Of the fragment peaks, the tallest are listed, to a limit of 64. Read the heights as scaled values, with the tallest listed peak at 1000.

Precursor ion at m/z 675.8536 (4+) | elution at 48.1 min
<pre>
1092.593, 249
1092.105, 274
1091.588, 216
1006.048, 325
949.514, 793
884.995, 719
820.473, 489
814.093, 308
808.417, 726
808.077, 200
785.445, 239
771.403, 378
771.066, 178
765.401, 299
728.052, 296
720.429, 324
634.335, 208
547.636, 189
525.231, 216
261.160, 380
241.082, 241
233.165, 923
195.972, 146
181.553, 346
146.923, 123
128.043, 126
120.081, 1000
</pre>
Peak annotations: {"y11 2+": 720.429, "y13 2+": 820.473, "y14 2+": 884.995, "y15 2+": 949.514, "y16 2+": 1006.048, "y18 2+": 1091.588, "y18 3+": 728.052, "y19 3+": 771.066, "y20 3+": 814.093, "b2": 261.160, "a2": 233.165, "immonium F": 120.081, "y19 3+ M+1": 771.403}
Assignment: FLEEGNLEEAEIQKQRIEQLQR
Estimated confidence: good
Mods: none; Elemental formula: C116H190N34O40; Error: -0.9 ppm; Source protein: Oxysterol-binding protein-related protein 3 (OSBPL3, Q9H4L5); Position in protein: 816-837; Protein's organism: Homo sapiens; Observed mass: 2699.385 Da; Order not fixed by the main ion series: F1-L2, G5-N6, A10-E11, I12-R22

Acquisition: Species: Homo sapiens. Sample details: strain: HAP1; material: cells; genotype: ADO knockout, transfected with JUNB-FLAG plasmid; health: chronic myelogenous leukemia derived cell line; treatment: non-targeting control siRNA; dose: 25 nM siRNA; medium: IMDM; extract: JUNB-FLAG immunoprecipitation (Flag-Trap), Arg-C digest. MS/MS on Orbitrap Eclipse, fragmentation by HCD.